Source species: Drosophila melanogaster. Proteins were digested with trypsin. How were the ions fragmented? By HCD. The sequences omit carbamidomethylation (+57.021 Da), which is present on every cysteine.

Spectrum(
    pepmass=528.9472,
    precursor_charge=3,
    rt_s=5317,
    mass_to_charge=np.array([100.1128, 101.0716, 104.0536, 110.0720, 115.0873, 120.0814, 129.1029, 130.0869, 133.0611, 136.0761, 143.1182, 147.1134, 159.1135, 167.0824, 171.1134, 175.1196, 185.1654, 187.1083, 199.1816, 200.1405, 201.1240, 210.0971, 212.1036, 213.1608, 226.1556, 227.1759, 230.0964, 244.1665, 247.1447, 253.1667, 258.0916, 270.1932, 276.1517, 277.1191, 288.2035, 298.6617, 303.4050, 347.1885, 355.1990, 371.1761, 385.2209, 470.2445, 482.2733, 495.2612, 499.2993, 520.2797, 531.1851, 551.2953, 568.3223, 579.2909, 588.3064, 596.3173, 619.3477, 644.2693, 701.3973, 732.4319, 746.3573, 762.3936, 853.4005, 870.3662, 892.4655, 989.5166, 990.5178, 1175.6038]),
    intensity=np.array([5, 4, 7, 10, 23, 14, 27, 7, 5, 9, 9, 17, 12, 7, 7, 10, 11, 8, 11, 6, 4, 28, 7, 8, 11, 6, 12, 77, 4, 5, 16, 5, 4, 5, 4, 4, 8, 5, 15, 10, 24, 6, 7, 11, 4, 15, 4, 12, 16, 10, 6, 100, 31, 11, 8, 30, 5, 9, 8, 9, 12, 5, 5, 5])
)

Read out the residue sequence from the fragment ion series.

The precursor at m/z 528.9472 with charge 3+ has a neutral mass of 1583.820 Da.

With water plus a proton (19.018) as the starting point, the y ladder from the C-terminus reads:
y1 147.1134: +128.0956 = K
y2 244.1665: +97.0531 = P
y4 520.2797: +276.1132 = perhaps E + F (order unknown)
y5 619.3477: +99.0680 = V
y6 732.4319: +113.0842 = L/I
y7 892.4655: +160.0336 = C(+57.02)
y8 989.5166: +97.0511 = P
Last y ion to whole peptide (MH+): 595.31 = a gap, left open

b series, reading in from the N-terminus, initial value a proton (1.007):
b2 270.1932: +269.1859 = perhaps L/I + R (order unknown)
b3 385.2209: +115.0277 = D
b4 482.2733: +97.0524 = P
b5 596.3173: +114.0440 = N
b7 853.4005: +257.0832 = perhaps C(+57.02) + P, or E + Q (order unknown)

The steps fix [269.1859 Da]DPNPCLV[276.1132 Da]PK, where a mass stands for residues that they leave open. I and L are not distinguished.

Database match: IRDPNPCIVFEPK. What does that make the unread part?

- IR: calculated 269.185, observed 269.1859
- FE: calculated 276.111, observed 276.1132
The whole peptide comes to 1583.813 Da, against 1583.820 measured.

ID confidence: 0.99
Annotation: 596.3173: b5, 244.1665: y2, 619.3477: y5, 732.4319: y6, 129.1029: y1-H2O, 385.2209: b3, 147.1134: y1, 258.0916: internal-PC, 568.3223: a5, 355.1990: y3-H2O, 520.2797: y4, 120.0814: imm. F, 892.4655: y7, 230.0964: internal-PC-CO, 185.1654: internal-IV-CO, 226.1556: y2-H2O, 495.2612: y8²⁺, 371.1761: internal-PCI, 579.2909: b5-NH3, 213.1608: internal-IV, 853.4005: b7, 187.1083: y3²⁺, 130.0869: y1-NH3, 482.2733: b4, 212.1036: internal-PN, 470.2445: internal-PCIV, 253.1667: b2-NH3, 270.1932: b2, 746.3573: internal-PCIVFE, 277.1191: internal-FE, 347.1885: b6²⁺, 990.5178: y8 isotope, 989.5166: y8, 298.6617: b5²⁺, 247.1447: internal-VF